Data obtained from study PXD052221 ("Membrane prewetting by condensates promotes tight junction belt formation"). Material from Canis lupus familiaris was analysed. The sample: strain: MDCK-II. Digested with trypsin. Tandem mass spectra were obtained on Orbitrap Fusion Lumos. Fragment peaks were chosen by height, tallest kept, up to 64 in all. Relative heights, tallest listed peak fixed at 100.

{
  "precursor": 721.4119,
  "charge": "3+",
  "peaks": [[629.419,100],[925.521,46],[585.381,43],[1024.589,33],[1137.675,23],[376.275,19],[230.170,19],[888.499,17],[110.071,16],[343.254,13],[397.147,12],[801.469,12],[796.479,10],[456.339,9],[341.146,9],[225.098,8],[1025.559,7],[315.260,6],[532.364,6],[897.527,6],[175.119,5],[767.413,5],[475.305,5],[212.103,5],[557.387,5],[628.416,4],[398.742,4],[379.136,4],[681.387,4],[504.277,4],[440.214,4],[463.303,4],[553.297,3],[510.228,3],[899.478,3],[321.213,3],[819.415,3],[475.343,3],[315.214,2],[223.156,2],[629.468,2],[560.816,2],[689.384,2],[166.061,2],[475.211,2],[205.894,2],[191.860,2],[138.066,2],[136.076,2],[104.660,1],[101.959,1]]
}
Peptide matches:
1. [TMT6plex]-IIEPNEVIHSGDPGVK[TMT6plex], 99%
PTMs: a TMT 6/10/11-plex tag on the N-terminus and a TMT 6/10/11-plex tag on K16; Chemical formula: C91[13C]8H162N22[15N]2O29; Calculated monoisotopic mass: 2161.2149 Da; Intensity explained: 88%; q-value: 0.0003; Protein match: Xaa-Pro aminopeptidase 1 (XPNPEP1, A0A8C0T2Q2); Precursor neutral mass: 2161.214 Da; Stretches of unproven order: P4-N5, G11-D12
Fragment matches:
110.071 immonium H
212.103 int PN
225.098 int HS
230.170 tag ion
315.214 y4 2+
315.260 a1
341.146 int EPN
343.254 b1
376.275 y1
397.147 int HSGD
440.214 int PNEV
456.339 b2
475.343 y2
504.277 y8-H2O 2+
532.364 y3
553.297 int PNEVI
557.387 a3
560.816 y9-H2O 2+
585.381 b3
629.419 y4
681.387 b10 2+
767.413 b12 2+
796.479 b5
801.469 y6
888.499 y7
897.527 a6
925.521 b6
1024.589 b7
1025.559 y8
1137.675 b8